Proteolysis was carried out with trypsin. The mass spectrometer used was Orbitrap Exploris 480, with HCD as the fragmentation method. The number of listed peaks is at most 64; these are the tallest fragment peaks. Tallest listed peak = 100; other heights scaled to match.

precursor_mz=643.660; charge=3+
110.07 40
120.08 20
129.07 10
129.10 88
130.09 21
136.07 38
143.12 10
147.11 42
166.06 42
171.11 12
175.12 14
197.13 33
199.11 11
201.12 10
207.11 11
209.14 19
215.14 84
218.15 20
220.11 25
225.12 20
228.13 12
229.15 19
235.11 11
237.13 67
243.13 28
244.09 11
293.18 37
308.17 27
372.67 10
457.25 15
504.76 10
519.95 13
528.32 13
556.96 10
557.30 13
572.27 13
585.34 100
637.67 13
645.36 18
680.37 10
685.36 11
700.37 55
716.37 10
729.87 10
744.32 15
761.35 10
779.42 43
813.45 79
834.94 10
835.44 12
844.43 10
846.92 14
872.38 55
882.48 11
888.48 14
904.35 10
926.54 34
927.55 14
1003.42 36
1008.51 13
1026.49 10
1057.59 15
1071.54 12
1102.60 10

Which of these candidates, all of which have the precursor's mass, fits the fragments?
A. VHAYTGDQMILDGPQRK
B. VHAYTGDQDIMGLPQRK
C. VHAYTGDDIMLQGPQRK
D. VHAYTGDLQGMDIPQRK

Candidate A, VHAYTGDQMILDGPQRK. b and y ions matched in the spectrum: 16 for A, 10 for B, 10 for C and 8 for D.

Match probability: 99%
Fragment matches: 147.11 y1 | 528.32 y4 | 585.34 y5 | 293.18 y5 2+ | 700.37 y6 | 813.45 y7 | 926.54 y8 | 1057.59 y9 | 729.87 y13 2+ | 846.92 y15 2+ | 237.13 b2 | 308.17 b3 | 744.32 b7 | 372.67 b7 2+ | 872.38 b8 | 1003.42 b9 | 129.10 y1-H2O | 130.09 y1-NH3 | 209.14 a2 | 207.11 internal-AY-CO | 235.11 internal-AY | 244.09 internal-DQ | 110.07 immonium H | 136.07 immonium Y